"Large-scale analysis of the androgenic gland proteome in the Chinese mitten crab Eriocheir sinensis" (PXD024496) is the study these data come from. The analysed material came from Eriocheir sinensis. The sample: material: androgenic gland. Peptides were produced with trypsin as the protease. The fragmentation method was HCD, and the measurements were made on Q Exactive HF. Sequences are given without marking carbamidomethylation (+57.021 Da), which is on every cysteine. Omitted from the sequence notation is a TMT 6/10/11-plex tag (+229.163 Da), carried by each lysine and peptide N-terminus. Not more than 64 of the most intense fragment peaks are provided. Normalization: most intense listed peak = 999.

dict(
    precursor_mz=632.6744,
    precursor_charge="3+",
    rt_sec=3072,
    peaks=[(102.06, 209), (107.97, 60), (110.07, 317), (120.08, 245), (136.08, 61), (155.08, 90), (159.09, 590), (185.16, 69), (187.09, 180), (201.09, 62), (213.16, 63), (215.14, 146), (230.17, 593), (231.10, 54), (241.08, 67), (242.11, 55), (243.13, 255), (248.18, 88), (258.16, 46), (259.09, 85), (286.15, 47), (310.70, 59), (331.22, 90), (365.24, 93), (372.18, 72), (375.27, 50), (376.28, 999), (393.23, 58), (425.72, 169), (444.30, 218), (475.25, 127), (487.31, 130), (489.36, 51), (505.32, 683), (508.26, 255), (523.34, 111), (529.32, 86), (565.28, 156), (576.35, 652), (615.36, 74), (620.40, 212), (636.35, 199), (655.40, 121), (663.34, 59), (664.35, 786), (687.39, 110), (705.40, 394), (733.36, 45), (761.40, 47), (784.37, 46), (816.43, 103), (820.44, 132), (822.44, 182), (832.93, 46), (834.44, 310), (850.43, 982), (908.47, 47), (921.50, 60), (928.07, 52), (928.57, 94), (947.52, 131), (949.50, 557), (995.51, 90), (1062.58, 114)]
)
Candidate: YN[Deamidated]GVWVLEEAEK
Confidence: 0.99
Molecular formula: C82[13C]8H136N16[15N]2O26
Mass error: -3.6 ppm
Backbone bonds with an ion: 11 of 11
Protein: Calnexin (A0A193DUV6)
Position in protein: 94-105
Order not fixed by the main ion series: none
Peak annotations: 102.06 = Imm-E, 136.08 = Imm-Y, 159.09 = Imm-W, 185.16 = internal-VL-CO, 201.09 = internal-EA, 213.16 = internal-VL, 215.14 = internal-LE-CO, 230.17 = cleaved tag, 231.10 = internal-EE-CO, 241.08 = internal-EE-H2O, 243.13 = internal-LE, 258.16 = internal-VW-CO, 259.09 = internal-EE, 286.15 = internal-VW, 365.24 = a_1, 372.18 = internal-LEE, 376.28 = y_1, 393.23 = b_1, 487.31 = y_2-H2O, 505.32 = y_2, 508.26 = b_2, 565.28 = b_3, 576.35 = y_3, 636.35 = a_4, 664.35 = b_4, 687.39 = y_4-H2O, 705.40 = y_4, 816.43 = y_5-H2O, 822.44 = a_5, 834.44 = y_5, 850.43 = b_5, 921.50 = a_6, 947.52 = y_6, 949.50 = b_6, 1062.58 = b_7